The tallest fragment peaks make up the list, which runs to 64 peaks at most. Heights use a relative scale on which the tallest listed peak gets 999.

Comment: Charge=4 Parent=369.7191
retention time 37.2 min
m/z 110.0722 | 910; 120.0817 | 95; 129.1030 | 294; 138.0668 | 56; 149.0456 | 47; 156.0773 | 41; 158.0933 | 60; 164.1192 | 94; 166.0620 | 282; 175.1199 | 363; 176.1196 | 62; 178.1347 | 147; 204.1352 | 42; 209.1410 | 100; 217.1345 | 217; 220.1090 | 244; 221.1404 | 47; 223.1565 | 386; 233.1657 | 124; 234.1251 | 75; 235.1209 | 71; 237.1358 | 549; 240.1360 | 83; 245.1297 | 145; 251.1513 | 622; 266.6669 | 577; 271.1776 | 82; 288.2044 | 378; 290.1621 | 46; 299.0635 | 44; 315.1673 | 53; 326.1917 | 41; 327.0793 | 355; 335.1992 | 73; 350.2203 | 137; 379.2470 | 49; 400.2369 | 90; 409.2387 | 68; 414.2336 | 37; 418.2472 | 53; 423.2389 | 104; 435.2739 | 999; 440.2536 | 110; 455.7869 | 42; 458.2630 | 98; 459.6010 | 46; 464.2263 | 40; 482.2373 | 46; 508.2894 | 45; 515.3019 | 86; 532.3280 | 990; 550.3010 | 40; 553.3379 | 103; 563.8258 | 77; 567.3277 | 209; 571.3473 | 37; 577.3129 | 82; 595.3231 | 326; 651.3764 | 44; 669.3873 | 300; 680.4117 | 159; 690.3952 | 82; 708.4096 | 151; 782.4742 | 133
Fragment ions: 175.12 (y1 +R) | 288.20 (y2 +I) | 435.27 (y3 +F) | 532.33 (y4 +P) | 266.67 (y4 2+) | 669.39 (y5 +H) | 335.20 (y5 2+) | 782.47 (y6 +I) | 455.79 (y7 2+ +K) | 563.83 (y9 2+ +SE) | 459.60 (y11 3+ +HL) | 237.14 (b2 +VH) | 350.22 (b3 +L) | 651.38 (b11 2+) | 158.09 (y1-NH3) | 271.18 (y2-NH3) | 418.25 (y3-NH3) | 515.30 (y4-NH3) | 209.14 (a2) | 217.13 (internal-PF-CO) | 223.16 (internal-HL-CO) | 235.12 (internal-HP) | 245.13 (internal-PF) | 251.15 (internal-HL) | 379.25 (internal-KIH) | 458.26 (internal-LSEK) | 508.29 (internal-EKIH) | 110.07 (Imm-H) | 120.08 (Imm-F)
Candidate peptides:
1) VHLSEKIHPFIR: 0.99
Theoretical neutral mass: 1474.8409 Da
From protein: DNA primase small subunit (PRIM1, P49642)
Residues: 202-213
Protein's organism: Homo sapiens
Precursor neutral mass: 1474.847 Da
Order not fixed by the main ion series: S4-E5

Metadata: The sample analysed here came from Homo sapiens. Proteins were subjected to digestion with trypsin. Ions fragmented via HCD.